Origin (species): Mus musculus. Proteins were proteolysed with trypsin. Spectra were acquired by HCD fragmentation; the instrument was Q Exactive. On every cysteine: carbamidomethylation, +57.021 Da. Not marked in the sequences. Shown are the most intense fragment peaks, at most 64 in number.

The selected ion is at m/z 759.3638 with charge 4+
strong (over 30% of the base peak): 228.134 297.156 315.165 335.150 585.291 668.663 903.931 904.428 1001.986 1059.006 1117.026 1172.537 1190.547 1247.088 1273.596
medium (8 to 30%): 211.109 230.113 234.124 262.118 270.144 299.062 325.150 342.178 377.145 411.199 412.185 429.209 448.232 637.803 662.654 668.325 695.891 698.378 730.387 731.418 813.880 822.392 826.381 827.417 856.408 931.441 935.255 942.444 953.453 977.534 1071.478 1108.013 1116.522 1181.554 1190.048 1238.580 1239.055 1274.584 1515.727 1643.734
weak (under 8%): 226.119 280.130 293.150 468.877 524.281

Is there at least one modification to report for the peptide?
Yes. The peptide carries the following: a diglycine remnant of ubiquitin on K14.

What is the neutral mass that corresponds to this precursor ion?
Subtract 1.00728 from the m/z and multiply the result by 4: 3033.426 Da.

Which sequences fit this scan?
1. NINSINFDNPVYQK[GG]TTEDELHICR (0.99)

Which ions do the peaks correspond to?
b2 at 228.134, y15²⁺ at 1001.986, y13²⁺+i at 904.428, y13²⁺ at 903.931, y4 at 585.291, y10 at 1273.596, y19²⁺ at 1247.088, y2 at 335.150, int. INS at 315.165, y16²⁺ at 1059.006, y15³⁺+i at 668.663, int. INS-H2O at 297.156, y18²⁺+i at 1190.547, y9 at 1172.537, y3 at 448.232, y6 at 827.417, y7 at 942.444, y8 at 1071.478, y15³⁺ at 668.325, int. NF-CO at 234.124, b4-H2O at 411.199, y18²⁺ at 1190.048, y12-NH3²⁺ at 813.880, y12²⁺ at 822.392, int. NFD at 377.145, int. PVYQK[GG] at 730.387, b3 at 342.178, b4 at 429.209, y11 at 1515.727, y18-NH3²⁺ at 1181.554, int. NF at 262.118, y17²⁺ at 1116.522, y17-NH3²⁺ at 1108.013, y19-NH3²⁺ at 1238.580, b4-NH3 at 412.185, y14²⁺ at 953.453, y5 at 698.378, b2-NH3 at 211.109, b3-NH3 at 325.150, y4²⁺ at 293.150, b5-H2O at 524.281

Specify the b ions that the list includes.
b2, b3 and b4.

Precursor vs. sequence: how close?
By calculation the m/z is 759.3635, which means an error of +0.3 ppm.

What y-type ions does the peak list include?
y2, y3, y4, y5, y6, y7, y8, y9, y10, y11, y12, y13, y14, y15, y16, y17, y18 and y19.

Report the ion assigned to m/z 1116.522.
m/z 1116.522 corresponds to y17²⁺, i.e. the last 17 residues (DNPVYQKTTEDELHICR), charge 2+.